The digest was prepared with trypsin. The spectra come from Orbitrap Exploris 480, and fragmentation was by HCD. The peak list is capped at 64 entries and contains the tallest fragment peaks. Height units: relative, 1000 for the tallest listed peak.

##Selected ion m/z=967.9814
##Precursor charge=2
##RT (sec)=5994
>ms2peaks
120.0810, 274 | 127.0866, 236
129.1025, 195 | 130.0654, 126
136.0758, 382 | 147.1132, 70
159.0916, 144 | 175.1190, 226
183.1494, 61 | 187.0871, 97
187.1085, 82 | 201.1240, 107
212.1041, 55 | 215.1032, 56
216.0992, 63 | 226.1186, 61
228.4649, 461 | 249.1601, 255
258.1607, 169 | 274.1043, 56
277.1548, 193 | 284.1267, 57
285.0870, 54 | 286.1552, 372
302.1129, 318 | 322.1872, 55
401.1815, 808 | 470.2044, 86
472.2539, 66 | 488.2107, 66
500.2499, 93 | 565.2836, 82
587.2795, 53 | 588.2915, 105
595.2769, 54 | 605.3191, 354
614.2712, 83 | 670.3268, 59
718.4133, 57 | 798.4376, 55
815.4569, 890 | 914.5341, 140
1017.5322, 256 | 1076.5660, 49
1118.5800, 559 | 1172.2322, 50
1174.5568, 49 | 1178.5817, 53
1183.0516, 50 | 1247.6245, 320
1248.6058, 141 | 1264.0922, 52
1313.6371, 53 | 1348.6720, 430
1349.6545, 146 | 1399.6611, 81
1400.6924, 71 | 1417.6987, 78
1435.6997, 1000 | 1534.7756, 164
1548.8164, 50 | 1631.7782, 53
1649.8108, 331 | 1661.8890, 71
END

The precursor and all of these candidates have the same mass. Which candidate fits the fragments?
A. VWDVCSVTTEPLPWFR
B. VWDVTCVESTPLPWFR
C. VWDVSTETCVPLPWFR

The peptide is VWDVSTETCVPLPWFR (C).

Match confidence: almost certain, 99%
Explained peaks: {"1435.6997": "y(12)", "815.4569": "y(6)", "401.1815": "b(3)", "1118.5800": "y(9)", "1348.6720": "y(11)", "286.1552": "b(2)", "605.3191": "y(4)", "1649.8108": "y(14)", "1247.6245": "y(10)", "302.1129": "internal WD", "120.0810": "immonium F", "1017.5322": "y(8)", "175.1190": "y(1)", "258.1607": "a(2)", "1534.7756": "y(13)", "159.0916": "immonium W", "588.2915": "y(4)-NH3", "500.2499": "b(4)", "187.1085": "internal VS", "1417.6987": "y(12)-H2O", "472.2539": "a(4)", "488.2107": "internal WDVS", "215.1032": "internal DV", "798.4376": "y(6)-NH3", "322.1872": "y(2)", "1631.7782": "y(14)-H2O", "587.2795": "b(5)"}